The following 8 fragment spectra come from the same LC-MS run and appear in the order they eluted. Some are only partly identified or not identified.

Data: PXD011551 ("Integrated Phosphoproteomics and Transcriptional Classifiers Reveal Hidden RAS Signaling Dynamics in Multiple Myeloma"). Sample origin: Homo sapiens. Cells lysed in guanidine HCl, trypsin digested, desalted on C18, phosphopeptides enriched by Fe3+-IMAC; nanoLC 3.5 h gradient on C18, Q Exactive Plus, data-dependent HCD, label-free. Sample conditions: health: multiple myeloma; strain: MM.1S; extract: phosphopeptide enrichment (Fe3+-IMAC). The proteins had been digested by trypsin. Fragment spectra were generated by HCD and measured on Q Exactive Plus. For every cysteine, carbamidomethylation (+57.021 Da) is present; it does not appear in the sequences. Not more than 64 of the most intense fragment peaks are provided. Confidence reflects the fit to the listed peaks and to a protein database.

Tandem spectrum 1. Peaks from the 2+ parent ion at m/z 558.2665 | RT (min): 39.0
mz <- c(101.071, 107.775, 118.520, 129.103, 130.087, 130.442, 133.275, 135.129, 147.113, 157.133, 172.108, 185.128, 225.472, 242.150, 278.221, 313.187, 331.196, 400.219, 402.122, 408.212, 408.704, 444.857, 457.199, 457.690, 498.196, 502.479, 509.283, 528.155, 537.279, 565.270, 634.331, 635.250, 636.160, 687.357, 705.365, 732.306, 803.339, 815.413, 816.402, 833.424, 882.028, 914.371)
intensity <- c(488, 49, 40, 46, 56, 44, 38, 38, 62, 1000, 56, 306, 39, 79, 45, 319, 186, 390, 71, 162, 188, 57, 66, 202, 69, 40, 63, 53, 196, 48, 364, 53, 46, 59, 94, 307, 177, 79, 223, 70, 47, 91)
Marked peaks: Q immonium = 101.071, y1-H2O+ = 129.103, y1-NH3+ = 130.087, y1+ = 147.113, a2+ = 157.133, b2+ = 185.128, int LQ = 242.150, b3+ = 313.187, y3+ = 331.196, y4-H3PO4+ = 400.219, y8-H2O++ = 457.199, y8-NH3++ = 457.690, y4+ = 498.196, precursor-H3PO4++ = 509.283, y5-H3PO4+ = 537.279, y6-H3PO4+ = 634.331, y5+ = 635.250, b7-H3PO4+ = 687.357, y7-H3PO4+ = 705.365, y6+ = 732.306, y7+ = 803.339, y8-H3PO4+ = 833.424, y8-NH3+ = 914.371
Ranking: {"ALQAPHS(ph)PSK": "99%"}
Molecular formula: C45H75N14O17P

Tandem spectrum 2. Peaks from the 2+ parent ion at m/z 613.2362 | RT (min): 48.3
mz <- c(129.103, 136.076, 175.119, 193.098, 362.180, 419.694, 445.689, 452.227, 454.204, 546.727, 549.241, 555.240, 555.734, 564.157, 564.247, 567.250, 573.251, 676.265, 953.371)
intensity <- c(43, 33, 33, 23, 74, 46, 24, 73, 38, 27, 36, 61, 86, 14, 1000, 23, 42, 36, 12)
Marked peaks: Y immonium = 136.076, y1+ = 175.119, a2+ = 193.098, y6++ = 362.180, y7++ = 419.694, y4+ = 452.227, y8-H3PO4++ = 454.204, y5-H2O+ = 549.241, precursor-H3PO4++ = 564.247, y5+ = 567.250, b6-H3PO4+ = 676.265, b9-H3PO4+ = 953.371
Ranking: {"GYS(ph)DRDGYGR": "99%"}
Molecular formula: C47H69N16O21P

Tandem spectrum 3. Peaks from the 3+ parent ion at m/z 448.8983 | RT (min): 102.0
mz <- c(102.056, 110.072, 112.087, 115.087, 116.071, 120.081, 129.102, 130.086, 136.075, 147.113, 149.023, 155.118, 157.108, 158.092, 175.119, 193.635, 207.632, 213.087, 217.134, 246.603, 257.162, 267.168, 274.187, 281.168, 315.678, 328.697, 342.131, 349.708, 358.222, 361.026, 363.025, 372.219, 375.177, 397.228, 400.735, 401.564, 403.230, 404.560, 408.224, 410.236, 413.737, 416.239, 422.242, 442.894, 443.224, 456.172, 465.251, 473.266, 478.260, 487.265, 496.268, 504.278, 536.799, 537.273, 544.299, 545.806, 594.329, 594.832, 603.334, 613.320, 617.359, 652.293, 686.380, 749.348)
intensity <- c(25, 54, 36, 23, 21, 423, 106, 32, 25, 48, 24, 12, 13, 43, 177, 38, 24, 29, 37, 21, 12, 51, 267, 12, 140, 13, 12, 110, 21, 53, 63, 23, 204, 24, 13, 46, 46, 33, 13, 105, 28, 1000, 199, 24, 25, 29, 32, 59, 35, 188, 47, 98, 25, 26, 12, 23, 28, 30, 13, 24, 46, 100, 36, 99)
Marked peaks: E immonium = 102.056, R-NH3 immonium = 112.087, F immonium = 120.081, b2++ = 157.108, y1-NH3+ = 158.092, y1+ = 175.119, b3++ = 207.632, y2-NH3+ = 257.162, y2+ = 274.187, b4++ = 281.168, b5-H3PO4++ = 315.678, b6-H3PO4++ = 372.219, b3-NH3+ = 397.228, y3+ = 403.230, precursor-H3PO4+++ = 416.239, precursor-H2O+++ = 442.894, precursor-NH3+++ = 443.224, b8-H3PO4++ = 487.265, y4+ = 504.278, b9-H3PO4++ = 536.799, b4-NH3+ = 544.299, y9-H3PO4++ = 545.806, y5+ = 617.359, y6-H3PO4+ = 686.380
Ranking: {"RRTFS(ph)LTEVR": "99%"}
Molecular formula: C54H94N19O19P

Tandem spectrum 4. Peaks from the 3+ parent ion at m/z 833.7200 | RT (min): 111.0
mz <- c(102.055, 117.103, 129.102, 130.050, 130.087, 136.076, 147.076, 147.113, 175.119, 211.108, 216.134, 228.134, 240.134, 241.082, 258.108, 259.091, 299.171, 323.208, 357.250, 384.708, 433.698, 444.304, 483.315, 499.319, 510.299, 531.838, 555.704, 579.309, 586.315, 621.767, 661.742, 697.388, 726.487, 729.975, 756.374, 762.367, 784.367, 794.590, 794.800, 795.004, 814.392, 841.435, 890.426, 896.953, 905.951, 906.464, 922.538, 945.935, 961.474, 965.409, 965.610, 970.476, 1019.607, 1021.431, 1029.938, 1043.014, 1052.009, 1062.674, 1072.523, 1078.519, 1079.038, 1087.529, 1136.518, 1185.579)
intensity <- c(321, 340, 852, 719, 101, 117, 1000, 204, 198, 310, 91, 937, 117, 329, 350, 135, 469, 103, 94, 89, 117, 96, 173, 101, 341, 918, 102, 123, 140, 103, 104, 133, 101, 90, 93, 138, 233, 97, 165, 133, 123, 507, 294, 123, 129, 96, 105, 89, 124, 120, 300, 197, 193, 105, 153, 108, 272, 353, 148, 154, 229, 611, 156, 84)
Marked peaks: E immonium = 102.055, Y immonium = 136.076, y1+ = 175.119, b2-NH3+ = 211.108, b2+ = 228.134, b3+ = 299.171, y3+ = 444.304, y10++ = 586.315, y16-H3PO4++ = 841.435, y16++ = 890.426, y17-H3PO4++ = 905.951, y17-H2O++ = 945.935, y18-H3PO4++ = 970.476, y19-H3PO4++ = 1052.009, y20-H3PO4++ = 1087.529, y20++ = 1136.518
Ranking: {"VQAYEEPSVASS(ph)PNGKESDLRR": "55%", "VQAYEEPS(ph)VASSPNGKESDLRR": "20%", "VQAYEEPSVAS(ph)SPNGKESDLRR": "15%", "other": "10%"}

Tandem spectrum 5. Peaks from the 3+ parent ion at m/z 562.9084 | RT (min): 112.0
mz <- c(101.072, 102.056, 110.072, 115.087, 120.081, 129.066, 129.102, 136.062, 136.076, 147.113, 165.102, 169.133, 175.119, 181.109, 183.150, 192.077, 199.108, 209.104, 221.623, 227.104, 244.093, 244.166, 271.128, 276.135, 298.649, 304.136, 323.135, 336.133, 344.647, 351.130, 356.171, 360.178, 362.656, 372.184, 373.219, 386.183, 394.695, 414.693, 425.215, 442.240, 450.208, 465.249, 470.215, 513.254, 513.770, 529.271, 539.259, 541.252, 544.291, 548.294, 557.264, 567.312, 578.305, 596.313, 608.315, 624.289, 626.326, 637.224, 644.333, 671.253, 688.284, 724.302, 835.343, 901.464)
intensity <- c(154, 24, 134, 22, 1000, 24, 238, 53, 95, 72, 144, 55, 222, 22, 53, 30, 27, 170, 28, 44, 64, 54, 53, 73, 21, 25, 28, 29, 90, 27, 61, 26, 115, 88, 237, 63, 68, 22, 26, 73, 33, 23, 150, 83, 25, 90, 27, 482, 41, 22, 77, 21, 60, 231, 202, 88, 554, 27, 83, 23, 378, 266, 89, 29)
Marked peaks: Q immonium = 101.072, H immonium = 110.072, F immonium = 120.081, y1+ = 175.119, a2+ = 181.109, int PT = 199.108, b2+ = 209.104, y4-H3PO4++ = 221.623, b5++ = 271.128, int FQ = 276.135, b6-NH3++ = 336.133, b6++ = 344.647, b3+ = 356.171, y6++ = 362.656, y3+ = 373.219, y4-H3PO4+ = 442.240, b4+ = 470.215, a5+ = 513.254, y5-H3PO4+ = 529.271, b5+ = 541.252, b6-CH4SO+ = 624.289, y6-H3PO4+ = 626.326, b6-NH3+ = 671.253, b6+ = 688.284, y6+ = 724.302
Ranking: {"AHFNAM(ox)FQPSS(ph)PTR": "98%"}
Molecular formula: C70H104N21O24PS

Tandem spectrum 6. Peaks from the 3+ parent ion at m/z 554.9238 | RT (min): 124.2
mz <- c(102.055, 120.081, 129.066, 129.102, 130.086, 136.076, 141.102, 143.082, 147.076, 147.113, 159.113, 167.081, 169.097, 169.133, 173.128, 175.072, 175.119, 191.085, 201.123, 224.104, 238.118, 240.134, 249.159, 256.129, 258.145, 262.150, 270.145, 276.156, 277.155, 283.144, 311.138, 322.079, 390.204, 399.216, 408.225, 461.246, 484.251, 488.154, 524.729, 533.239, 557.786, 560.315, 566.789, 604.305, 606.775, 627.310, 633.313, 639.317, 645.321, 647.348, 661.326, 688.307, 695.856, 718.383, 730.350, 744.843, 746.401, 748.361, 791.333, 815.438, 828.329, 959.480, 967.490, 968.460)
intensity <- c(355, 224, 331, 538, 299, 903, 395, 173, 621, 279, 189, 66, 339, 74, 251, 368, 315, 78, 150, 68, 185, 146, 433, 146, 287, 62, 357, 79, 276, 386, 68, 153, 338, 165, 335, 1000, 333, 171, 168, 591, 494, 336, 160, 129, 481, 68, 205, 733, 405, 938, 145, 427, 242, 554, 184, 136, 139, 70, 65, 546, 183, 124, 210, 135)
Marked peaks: E immonium = 102.055, F immonium = 120.081, y1-H2O+ = 129.102, y1-NH3+ = 130.086, Y immonium = 136.076, a2+ = 147.076, y1+ = 147.113, int SL-CO = 173.128, b2+ = 175.072, int SL = 201.123, int PSA-H2O = 238.118, int LY-CO = 249.159, int PSA = 256.129, y2-H2O+ = 258.145, b3-H2O+ = 270.145, y2+ = 276.156, int LY = 277.155, int YF-CO = 283.144, int YF = 311.138, y3+ = 390.204, y9-H3PO4++ = 484.251, y9-NH3++ = 524.729, y9++ = 533.239, y10-H3PO4++ = 557.786, y10++ = 606.775, y6-H2O+ = 627.310, y11-H3PO4++ = 639.317, y6+ = 645.321, y11++ = 688.307, y12-H3PO4++ = 695.856, y12++ = 744.843, y9-H3PO4+ = 967.490
Ranking: {"SSLYFPRS(ph)PSANEK": "95%"}
Molecular formula: C70H108N19O26P

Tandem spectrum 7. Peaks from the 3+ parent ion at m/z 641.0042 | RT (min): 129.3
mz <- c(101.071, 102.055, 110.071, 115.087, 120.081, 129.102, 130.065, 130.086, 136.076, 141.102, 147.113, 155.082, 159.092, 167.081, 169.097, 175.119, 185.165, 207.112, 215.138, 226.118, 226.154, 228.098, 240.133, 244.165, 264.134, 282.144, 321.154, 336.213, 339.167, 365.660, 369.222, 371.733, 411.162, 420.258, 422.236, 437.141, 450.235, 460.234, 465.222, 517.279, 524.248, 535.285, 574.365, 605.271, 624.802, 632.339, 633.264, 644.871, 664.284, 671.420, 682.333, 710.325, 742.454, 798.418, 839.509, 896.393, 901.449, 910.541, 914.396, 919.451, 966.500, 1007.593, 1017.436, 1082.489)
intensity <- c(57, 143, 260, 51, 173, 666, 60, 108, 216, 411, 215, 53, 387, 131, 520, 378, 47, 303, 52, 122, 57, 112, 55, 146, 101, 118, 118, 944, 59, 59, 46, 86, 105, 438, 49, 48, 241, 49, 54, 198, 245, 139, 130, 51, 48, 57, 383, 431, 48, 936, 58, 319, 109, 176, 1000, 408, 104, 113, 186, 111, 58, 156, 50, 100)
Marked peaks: a2+ = 141.102, int PG = 155.082, b2+ = 169.097, y1+ = 175.119, int LT = 215.138, int APG = 226.118, int APA = 240.133, int PPS-H2O = 264.134, int PPS = 282.144, y6++ = 336.213, b4-H3PO4+ = 339.167, y7++ = 371.733, y8++ = 420.258, b4+ = 437.141, int PPSPA = 450.235, b6-H3PO4+ = 535.285, y5+ = 574.365, a6+ = 605.271, b7-H3PO4+ = 632.339, b6+ = 633.264, y13++ = 644.871, y6+ = 671.420, y7+ = 742.454, y8+ = 839.509, b9-H2O+ = 896.393, y9+ = 910.541, b9+ = 914.396, y10+ = 1007.593, b11+ = 1082.489
Ranking: {"APST(ph)PVPPSPAPAPGLTKR": "55%", "APS(ph)TPVPPSPAPAPGLTKR": "40%"}

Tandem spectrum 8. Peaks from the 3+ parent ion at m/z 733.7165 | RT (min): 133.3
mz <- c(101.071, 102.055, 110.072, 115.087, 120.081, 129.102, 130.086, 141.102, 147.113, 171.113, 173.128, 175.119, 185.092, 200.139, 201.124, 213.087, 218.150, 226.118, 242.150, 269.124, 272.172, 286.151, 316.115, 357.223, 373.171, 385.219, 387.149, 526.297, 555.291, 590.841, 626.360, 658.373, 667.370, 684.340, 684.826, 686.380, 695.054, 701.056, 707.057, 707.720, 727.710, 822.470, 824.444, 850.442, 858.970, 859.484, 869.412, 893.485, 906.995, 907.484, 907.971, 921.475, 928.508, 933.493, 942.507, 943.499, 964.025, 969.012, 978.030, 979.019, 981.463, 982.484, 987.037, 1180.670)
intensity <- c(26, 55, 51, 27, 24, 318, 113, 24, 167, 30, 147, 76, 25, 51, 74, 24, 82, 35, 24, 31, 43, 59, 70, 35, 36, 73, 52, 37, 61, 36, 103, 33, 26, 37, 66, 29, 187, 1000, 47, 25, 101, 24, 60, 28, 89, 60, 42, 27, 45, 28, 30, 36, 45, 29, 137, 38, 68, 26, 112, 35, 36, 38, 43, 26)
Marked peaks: Q immonium = 101.071, a1+ = 102.055, y1-H2O+ = 129.102, y1-NH3+ = 130.086, y1+ = 147.113, int VA = 171.113, y2-H2O+ = 200.139, y2-NH3+ = 201.124, y2+ = 218.150, int PQ = 226.118, int QL = 242.150, b2-NH3+ = 269.124, b2+ = 286.151, a3+ = 357.223, b3+ = 385.219, y12++ = 590.841, y13++ = 626.360, y8+ = 686.380, precursor-H3PO4+++ = 701.056, precursor-H2O+++ = 727.710, b8-H3PO4+ = 850.442, y18-H3PO4++ = 858.970, b18-H3PO4++ = 906.995, y18++ = 907.971, b9-H3PO4+ = 921.475, b19-H3PO4++ = 942.507, b20-H3PO4++ = 978.030, b19-H2O++ = 982.484, y12+ = 1180.670
Ranking: {"ERVPS(ph)VAEAPQLRPAGTAAAK": "90%"}
Molecular formula: C91H156N29O32P